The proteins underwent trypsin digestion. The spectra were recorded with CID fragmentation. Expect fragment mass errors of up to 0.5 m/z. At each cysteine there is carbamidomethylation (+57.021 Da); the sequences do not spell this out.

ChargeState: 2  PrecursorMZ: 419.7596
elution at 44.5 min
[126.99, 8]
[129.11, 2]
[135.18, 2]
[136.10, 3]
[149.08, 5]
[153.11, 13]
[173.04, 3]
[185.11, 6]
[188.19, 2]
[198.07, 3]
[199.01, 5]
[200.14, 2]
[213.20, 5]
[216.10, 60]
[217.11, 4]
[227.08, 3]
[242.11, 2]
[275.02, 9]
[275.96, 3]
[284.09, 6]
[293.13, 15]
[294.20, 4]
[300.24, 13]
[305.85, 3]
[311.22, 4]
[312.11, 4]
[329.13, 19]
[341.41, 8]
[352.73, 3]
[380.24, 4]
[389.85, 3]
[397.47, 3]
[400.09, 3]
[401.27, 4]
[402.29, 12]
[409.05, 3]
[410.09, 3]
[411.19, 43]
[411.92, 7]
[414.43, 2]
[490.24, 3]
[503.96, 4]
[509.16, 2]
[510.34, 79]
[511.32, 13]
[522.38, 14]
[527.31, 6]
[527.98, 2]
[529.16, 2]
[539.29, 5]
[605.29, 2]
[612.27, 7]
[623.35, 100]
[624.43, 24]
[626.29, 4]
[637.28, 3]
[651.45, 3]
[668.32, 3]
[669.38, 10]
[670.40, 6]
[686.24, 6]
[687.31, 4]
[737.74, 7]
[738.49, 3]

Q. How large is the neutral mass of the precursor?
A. Using (m/z − 1.00728) × 2, the mass is 837.505 Da.

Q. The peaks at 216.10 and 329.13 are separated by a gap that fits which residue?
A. Between the peaks lies a gap of 113.03, matching leucine or isoleucine (L/I), for which the residue mass is 113.08.

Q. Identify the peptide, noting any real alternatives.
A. TNLPIFK[+6.0201], 99%

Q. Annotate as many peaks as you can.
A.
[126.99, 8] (?)
[129.11, 2] (?)
[135.18, 2] (?)
[136.10, 3] (y1-NH3)
[149.08, 5] (?)
[153.11, 13] (y1)
[173.04, 3] (?)
[185.11, 6] (?)
[188.19, 2] (a2)
[198.07, 3] (b2-H2O)
[199.01, 5] (b2-NH3)
[200.14, 2] (?)
[213.20, 5] (?)
[216.10, 60] (b2)
[217.11, 4] (?)
[227.08, 3] (?)
[242.11, 2] (?)
[275.02, 9] (?)
[275.96, 3] (?)
[284.09, 6] (?)
[293.13, 15] (?)
[294.20, 4] (?)
[300.24, 13] (y2)
[305.85, 3] (?)
[311.22, 4] (b3-H2O)
[312.11, 4] (?)
[329.13, 19] (b3)
[341.41, 8] (?)
[352.73, 3] (?)
[380.24, 4] (?)
[389.85, 3] (?)
[397.47, 3] (?)
[400.09, 3] (?)
[401.27, 4] (?)
[402.29, 12] (?)
[409.05, 3] (?)
[410.09, 3] (?)
[411.19, 43] (?)
[411.92, 7] (?)
[414.43, 2] (?)
[490.24, 3] (?)
[503.96, 4] (?)
[509.16, 2] (?)
[510.34, 79] (y4)
[511.32, 13] (y4 M+1)
[522.38, 14] (b5-NH3)
[527.31, 6] (?)
[527.98, 2] (?)
[529.16, 2] (?)
[539.29, 5] (b5)
[605.29, 2] (?)
[612.27, 7] (?)
[623.35, 100] (y5)
[624.43, 24] (y5 M+1)
[626.29, 4] (?)
[637.28, 3] (?)
[651.45, 3] (?)
[668.32, 3] (b6-H2O)
[669.38, 10] (b6-NH3)
[670.40, 6] (b6-NH3 M+1)
[686.24, 6] (?)
[687.31, 4] (?)
[737.74, 7] (?)
[738.49, 3] (?)